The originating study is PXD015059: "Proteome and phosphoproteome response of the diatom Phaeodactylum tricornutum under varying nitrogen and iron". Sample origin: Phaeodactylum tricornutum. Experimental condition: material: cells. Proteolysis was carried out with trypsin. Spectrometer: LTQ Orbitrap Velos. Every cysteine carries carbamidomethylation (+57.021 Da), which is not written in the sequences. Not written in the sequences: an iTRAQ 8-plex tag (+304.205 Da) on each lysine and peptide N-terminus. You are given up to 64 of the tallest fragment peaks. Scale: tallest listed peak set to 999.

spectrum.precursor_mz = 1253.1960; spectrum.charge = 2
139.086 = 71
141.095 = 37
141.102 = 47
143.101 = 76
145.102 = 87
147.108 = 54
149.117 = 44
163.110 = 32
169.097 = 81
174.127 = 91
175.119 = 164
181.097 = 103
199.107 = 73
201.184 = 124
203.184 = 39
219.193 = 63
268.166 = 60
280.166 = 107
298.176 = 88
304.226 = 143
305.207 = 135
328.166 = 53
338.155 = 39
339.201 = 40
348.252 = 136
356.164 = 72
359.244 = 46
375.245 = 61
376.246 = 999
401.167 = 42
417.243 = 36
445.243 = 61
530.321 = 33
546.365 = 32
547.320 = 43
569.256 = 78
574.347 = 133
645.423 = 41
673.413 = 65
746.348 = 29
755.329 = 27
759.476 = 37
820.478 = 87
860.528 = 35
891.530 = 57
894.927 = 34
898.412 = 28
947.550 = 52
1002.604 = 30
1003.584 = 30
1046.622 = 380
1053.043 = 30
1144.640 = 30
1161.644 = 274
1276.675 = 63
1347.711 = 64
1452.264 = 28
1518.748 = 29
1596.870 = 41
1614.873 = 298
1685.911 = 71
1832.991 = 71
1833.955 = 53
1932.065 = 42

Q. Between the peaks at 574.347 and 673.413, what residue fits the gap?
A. The residue matching the gap of 99.066 is valine (V), residue mass 99.068.

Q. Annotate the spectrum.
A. 141.102: AP-CO internal, 169.097: AP internal, 175.119: y1, 181.097: PT-H2O internal, 199.107: PT internal, 268.166: PAV internal, 280.166: PTV-H2O internal, 298.176: PTV internal, 339.201: APAV internal, 348.252: a1, 359.244: y3, 376.246: b1, 401.167: VADD internal, 445.243: PTVF internal, 546.365: a3, 547.320: y5, 569.256: PAVADD internal, 574.347: b3, 645.423: a4, 673.413: b4, 759.476: y7, 820.478: b5, 860.528: y8, 891.530: b6, 947.550: y9, 1046.622: y10, 1144.640: y11-NH3, 1161.644: y11, 1276.675: y12, 1347.711: y13, 1596.870: y16-H2O, 1614.873: y16, 1685.911: y17, 1832.991: y18, 1932.065: y19

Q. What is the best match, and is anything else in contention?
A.
1. APTVFAPAVADDVSTLVSTALR - 0.99

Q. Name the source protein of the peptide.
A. Uncharacterized protein (PTTT1_LOCUS10988, A0A8J9X0D9), residues 19 to 40.

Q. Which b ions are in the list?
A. b1, b3, b4, b5 and b6.

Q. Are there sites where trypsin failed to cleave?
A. No.